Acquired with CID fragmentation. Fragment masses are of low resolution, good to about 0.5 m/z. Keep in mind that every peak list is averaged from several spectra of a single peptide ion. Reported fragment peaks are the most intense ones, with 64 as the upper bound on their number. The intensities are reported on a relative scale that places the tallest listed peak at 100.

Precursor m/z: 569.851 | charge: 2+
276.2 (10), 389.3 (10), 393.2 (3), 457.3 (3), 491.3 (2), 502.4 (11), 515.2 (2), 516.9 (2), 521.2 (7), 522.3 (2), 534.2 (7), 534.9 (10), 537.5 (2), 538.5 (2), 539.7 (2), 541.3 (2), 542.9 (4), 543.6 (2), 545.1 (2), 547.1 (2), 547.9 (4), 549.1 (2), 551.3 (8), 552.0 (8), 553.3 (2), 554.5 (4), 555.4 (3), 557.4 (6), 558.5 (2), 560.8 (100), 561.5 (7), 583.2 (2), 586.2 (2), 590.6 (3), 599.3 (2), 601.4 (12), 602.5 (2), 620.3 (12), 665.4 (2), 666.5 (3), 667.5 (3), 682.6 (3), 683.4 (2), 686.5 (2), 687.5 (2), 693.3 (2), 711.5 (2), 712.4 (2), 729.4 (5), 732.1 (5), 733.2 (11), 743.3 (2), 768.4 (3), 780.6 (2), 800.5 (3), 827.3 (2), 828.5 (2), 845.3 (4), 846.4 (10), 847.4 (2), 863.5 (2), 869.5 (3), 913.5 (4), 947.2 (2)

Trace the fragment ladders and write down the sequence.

The precursor appears at m/z 569.851 with charge 2+; its neutral mass is 1137.687 Da.

y series from the C-terminal end, starting value H2O + H+ (19.018):
y2 276.2: +257.2 = a gap that could be A + W, or E + K/Q, or R + T
y3 389.3: +113.1 = L/I
y4 502.4: +113.1 = L/I
y5 601.4: +99.0 = V
y6 729.4: +128.0 = K/Q
y7 800.5: +71.1 = A
y8 913.5: +113.0 = L/I
Intact peptide (MH+) less the final y ion: 225.2 = a gap that could be K/Q + P

Together the steps give [gap 225.2]LA(K/Q)VLL[gap 257.2], with each open stretch written as its mass. Read L as L or I.

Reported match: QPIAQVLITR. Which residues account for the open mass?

225.2: QP, 225.111 by calculation
257.2: TR, 257.149 by calculation
Whole peptide: calculated 1137.687 Da, measured 1137.687.

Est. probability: 99%
Matched peaks: 276.2 [y2+] | 389.3 [y3+] | 393.2 [b4-NH3+] | 457.3 [y8++] | 502.4 [y4+] | 521.2 [b5-NH3+] | 522.3 [b5-NH3+ 13C] | 560.8 [parent-H2O++] | 601.4 [y5+] | 602.5 [y5+ 13C] | 620.3 [b6-NH3+] | 711.5 [y6-H2O+] | 729.4 [y6+] | 800.5 [y7+] | 846.4 [b8-NH3+] | 847.4 [b8-NH3+ 13C] | 863.5 [b8+] | 913.5 [y8+]